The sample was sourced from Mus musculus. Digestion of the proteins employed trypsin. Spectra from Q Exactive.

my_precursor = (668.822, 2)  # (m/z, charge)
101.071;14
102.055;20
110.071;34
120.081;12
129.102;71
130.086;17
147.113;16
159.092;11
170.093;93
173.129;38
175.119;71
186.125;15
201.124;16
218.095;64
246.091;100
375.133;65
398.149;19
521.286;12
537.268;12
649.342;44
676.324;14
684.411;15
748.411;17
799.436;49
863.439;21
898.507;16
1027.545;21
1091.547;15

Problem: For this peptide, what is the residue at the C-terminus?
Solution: Arginine (R)

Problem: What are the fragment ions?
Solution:
175.119 → y1+
521.286 → y4+
649.342 → y5+
748.411 → y6+
863.439 → y7+
1091.547 → y9+
246.091 → b2+
375.133 → b3+
684.411 → y6-CH4SO+
799.436 → y7-CH4SO+
898.507 → y8-CH4SO+
1027.545 → y9-CH4SO+
537.268 → y9-H2O++
218.095 → a2+
101.071 → immonium Q
102.055 → immonium E

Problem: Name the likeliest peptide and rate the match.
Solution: NMEVDVQAM[Oxidation]KR, 99%

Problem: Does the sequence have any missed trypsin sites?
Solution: Cleavage did not occur after K10; the total is 1.

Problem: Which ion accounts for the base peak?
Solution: The peak at m/z 246.091 is b2+: the first 2 residues (NM), charge 1+.

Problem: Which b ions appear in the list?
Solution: b2 and b3.

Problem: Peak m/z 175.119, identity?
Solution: The ion y1+ gives the peak at m/z 175.119; it corresponds to the last residue (R), charge 1+.